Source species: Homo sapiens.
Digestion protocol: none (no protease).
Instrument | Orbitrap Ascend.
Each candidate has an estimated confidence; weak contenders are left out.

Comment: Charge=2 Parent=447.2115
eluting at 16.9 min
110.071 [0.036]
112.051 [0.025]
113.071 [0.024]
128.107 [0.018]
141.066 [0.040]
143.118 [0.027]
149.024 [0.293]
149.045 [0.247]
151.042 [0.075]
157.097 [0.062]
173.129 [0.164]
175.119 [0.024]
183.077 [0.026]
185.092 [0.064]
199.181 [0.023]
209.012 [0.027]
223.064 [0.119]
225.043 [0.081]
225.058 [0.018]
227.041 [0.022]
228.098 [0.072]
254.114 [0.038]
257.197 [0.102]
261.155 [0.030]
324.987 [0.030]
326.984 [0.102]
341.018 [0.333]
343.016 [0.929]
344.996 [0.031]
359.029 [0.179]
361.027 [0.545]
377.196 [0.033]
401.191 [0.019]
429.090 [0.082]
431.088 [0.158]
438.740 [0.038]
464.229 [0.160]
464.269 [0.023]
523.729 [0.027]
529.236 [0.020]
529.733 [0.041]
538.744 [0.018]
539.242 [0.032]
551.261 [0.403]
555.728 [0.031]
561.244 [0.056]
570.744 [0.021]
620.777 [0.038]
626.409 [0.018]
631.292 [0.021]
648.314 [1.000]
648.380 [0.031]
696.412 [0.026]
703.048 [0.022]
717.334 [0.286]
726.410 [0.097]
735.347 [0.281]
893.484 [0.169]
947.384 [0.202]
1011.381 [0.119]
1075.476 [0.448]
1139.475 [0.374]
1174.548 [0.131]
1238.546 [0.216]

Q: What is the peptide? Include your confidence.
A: GTSPSSMAR (0.99)

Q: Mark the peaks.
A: y1 at 175.119, y3 at 377.196, y4 at 464.229, y5 at 551.261, y6 at 648.314, y7 at 735.347, y6-NH3 at 631.292, y7-H2O at 717.334, b2-H2O at 141.066, b3-H2O at 228.098

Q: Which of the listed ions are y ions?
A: y1, y3, y4, y5, y6 and y7.

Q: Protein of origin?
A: Decreased expression in renal and prostate cancer protein (DERPC, P0CG12), residues 300 to 308.

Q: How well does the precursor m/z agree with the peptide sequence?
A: The deviation from the calculated m/z of 447.2109 is +1.3 ppm.

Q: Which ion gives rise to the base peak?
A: At m/z 648.314 the ion is y6, which denotes the last 6 residues (PSSMAR), charge 1+.